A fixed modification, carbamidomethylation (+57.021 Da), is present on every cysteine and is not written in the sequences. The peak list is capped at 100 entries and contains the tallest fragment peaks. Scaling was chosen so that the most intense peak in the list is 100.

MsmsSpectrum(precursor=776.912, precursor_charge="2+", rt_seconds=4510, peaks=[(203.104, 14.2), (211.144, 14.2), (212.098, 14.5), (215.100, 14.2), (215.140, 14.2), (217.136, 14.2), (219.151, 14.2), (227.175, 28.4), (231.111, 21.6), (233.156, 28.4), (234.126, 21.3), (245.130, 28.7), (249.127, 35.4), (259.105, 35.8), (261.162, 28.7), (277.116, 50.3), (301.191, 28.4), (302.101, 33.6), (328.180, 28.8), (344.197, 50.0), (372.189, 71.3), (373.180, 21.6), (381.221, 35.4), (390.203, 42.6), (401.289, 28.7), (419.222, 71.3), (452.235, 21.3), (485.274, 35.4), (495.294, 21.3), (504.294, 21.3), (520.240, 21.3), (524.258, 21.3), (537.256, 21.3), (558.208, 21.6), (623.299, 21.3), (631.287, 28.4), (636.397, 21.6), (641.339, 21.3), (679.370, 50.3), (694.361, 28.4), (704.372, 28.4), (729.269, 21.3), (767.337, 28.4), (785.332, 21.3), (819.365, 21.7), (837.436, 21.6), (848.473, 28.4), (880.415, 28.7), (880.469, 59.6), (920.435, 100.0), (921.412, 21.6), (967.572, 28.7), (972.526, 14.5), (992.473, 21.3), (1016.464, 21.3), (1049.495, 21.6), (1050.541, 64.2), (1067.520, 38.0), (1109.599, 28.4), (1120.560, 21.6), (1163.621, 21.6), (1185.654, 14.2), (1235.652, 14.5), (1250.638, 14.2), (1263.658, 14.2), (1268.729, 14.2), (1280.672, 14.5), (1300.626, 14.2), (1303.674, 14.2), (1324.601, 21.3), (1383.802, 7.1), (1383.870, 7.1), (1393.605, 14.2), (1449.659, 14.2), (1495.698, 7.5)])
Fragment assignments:
mz,ion
372.189,b3-H2O
1050.541,y9
277.116,b2
390.203,b3
259.105,b2-H2O
249.127,a2
485.274,b4-H2O
1163.621,b10
520.240,y4-NH3
Ranked matches:
1. EFLIGIITEFNEK (confidence 90%)
Mods: none
Molecular formula: C73H113N15O22
Theoretical neutral mass: 1551.8185 Da
Intensity explained: 19%
Bonds covered: 4 of 12
Observed mass: 1551.809 Da
Residues the ladder does not order: E1-F2, G5-F10, N11-K13

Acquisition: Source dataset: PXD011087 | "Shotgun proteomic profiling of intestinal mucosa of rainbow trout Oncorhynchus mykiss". Source species: Oncorhynchus mykiss. Experimental condition: material: posterior intestinal mucosa; treatment: Yersinia ruckeri biotype 1 (CSF007-82) bath exposure; time: 3 days post exposure; extract: FASP tryptic digest. Cleavage enzyme: trypsin. Mass spectrometer: TripleTOF 5600.